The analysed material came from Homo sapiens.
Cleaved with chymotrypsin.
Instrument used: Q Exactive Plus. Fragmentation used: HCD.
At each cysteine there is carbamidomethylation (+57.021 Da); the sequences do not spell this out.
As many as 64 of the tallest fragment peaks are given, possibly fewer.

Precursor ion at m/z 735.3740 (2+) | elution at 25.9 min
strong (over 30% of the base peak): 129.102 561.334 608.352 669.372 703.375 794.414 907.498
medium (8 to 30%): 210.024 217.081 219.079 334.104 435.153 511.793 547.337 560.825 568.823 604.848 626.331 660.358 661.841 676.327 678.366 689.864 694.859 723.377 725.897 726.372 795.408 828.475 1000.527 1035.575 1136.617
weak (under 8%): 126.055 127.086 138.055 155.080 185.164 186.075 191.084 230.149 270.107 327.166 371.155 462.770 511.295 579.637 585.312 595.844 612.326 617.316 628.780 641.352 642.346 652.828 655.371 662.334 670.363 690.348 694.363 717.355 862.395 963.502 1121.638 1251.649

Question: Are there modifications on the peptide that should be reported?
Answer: Yes, oxidation on M1.

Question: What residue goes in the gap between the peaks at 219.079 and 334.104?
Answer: Gap 115.025: aspartate (D), residue mass 115.027.

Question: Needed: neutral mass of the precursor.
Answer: 1468.733 Da, from (m/z − 1.00728) × 2.

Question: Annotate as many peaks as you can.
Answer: 608.35 y5; 723.38 y6 +D; 794.41 y7 +A; 907.50 y8 +I; 1035.58 y9 +K; 568.82 y10(2+) +T; 1251.65 y11 +D; 626.33 y11(2+); 219.08 b2 +M[Oxidation]A; 334.10 b3 +D; 435.15 b4 +T; 676.33 b6 +KI; 862.40 b8 +AD; 617.32 b11(2+) +SKR; 652.83 b12(2+) +A; 155.08 b2-CH4SO; 270.11 b3-CH4SO; 371.16 b4-CH4SO; 191.08 a2; 703.38 precursor-CH4SO(2+); 726.37 precursor-H2O(2+)

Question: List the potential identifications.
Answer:
#1 M[Oxidation]ADTKIADSKRAF (prob. 0.99)